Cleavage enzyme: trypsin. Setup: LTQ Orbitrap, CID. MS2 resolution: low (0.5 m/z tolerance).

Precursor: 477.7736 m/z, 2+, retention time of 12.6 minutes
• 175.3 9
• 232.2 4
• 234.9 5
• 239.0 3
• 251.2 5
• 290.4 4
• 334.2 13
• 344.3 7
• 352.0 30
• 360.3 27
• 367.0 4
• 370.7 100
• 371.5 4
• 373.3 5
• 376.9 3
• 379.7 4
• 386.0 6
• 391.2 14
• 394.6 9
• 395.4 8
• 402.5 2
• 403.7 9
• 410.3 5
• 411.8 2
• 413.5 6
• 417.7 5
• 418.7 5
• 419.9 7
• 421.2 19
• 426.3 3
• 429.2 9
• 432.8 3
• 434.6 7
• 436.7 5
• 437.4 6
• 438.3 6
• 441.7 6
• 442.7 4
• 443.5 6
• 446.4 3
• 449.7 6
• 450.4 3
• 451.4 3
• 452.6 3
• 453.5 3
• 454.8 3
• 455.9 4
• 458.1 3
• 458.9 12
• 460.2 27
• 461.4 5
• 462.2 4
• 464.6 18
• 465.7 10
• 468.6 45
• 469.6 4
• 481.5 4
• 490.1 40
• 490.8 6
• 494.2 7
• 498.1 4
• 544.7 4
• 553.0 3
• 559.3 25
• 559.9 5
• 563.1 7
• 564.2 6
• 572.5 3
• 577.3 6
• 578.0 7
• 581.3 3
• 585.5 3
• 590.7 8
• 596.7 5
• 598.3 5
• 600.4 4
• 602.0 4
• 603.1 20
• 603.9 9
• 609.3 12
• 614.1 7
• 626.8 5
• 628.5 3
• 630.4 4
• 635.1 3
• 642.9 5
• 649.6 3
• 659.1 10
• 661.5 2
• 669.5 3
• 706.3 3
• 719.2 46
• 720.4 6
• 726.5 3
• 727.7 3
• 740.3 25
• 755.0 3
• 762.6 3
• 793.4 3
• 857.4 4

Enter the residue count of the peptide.
Its length is 8 residues.

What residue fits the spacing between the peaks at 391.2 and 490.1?
Gap of 98.9 observed, consistent with residue mass 99.1 for valine (V).

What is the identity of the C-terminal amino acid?
Residue: arginine (R).

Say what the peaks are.
391.2 -> y(3) +TDR, 490.1 -> y(4) +V, 603.1 -> y(5) +L, 740.3 -> y(6) +H, 370.7 -> y(6)++, 421.2 -> y(7)++ +T, 352.0 -> b(3) +ITH, 334.2 -> b(3)-H2O, 468.6 -> p-H2O++

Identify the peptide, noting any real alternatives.
ITHLVTDR
Estimated probability: 0.99
Other candidates: none in contention

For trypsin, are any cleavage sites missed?
Count: 0.